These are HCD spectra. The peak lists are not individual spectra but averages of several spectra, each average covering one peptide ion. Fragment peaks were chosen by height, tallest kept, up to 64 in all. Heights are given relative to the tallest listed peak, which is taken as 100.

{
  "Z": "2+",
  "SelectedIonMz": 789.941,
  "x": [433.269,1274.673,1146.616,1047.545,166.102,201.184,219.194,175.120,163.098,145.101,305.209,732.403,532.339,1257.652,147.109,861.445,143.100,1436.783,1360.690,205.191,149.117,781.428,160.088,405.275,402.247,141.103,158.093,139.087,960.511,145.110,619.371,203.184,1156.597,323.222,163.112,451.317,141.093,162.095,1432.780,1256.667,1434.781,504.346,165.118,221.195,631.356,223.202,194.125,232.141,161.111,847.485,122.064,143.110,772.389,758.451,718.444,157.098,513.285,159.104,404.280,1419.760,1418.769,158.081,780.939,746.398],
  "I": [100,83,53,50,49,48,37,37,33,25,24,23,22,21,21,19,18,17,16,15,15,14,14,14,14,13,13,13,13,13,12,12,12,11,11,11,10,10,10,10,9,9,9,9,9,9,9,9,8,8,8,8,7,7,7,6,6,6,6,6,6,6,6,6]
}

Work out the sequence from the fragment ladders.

The precursor at m/z 789.941, charge 2+, has a neutral mass of 1577.867 Da.

y series | from C-terminus | start H2O + H+ (19.018):
y1 175.120: +156.102 = R
y2 232.141: +57.021 = G
y4 402.247: +170.106 = a gap, perhaps A + V, or G + L/I
y6 631.356: +229.109 = a gap, perhaps Q + T
y7 732.403: +101.047 = T
y8 861.445: +129.042 = E
y9 960.511: +99.066 = V
y10 1047.545: +87.034 = S
y11 1146.616: +99.071 = V
Spacing between the final y ion and MH+: 432.26 = Q with the terminal +304.21

Take a proton (1.007) as the start and read the b series from the N-terminus:
b1 433.269: +432.262 = Q with the terminal +304.21
b2 532.339: +99.070 = V
b3 619.371: +87.032 = S
b4 718.444: +99.073 = V
b5 847.485: +129.041 = E

From these steps alone: (+304.21)-QVSVET[229.109 Da][170.106 Da]GR.

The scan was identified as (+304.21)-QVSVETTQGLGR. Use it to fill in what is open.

229.109: TQ, 229.106 by calculation
170.106: GL, 170.106 by calculation
The whole peptide comes to 1577.868 Da, against 1577.867 measured.

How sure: near certain
Fragment assignments: 175.120 y1; 232.141 y2; 402.247 y4; 631.356 y6; 732.403 y7; 861.445 y8; 960.511 y9; 1047.545 y10; 1146.616 y11; 433.269 b1; 532.339 b2; 619.371 b3; 718.444 b4; 847.485 b5; 158.093 y1-NH3; 513.285 y5-NH3; 405.275 a1; 504.346 a2; 780.939 p-H2O 2+; 781.428 p-NH3 2+; 305.209 whole tag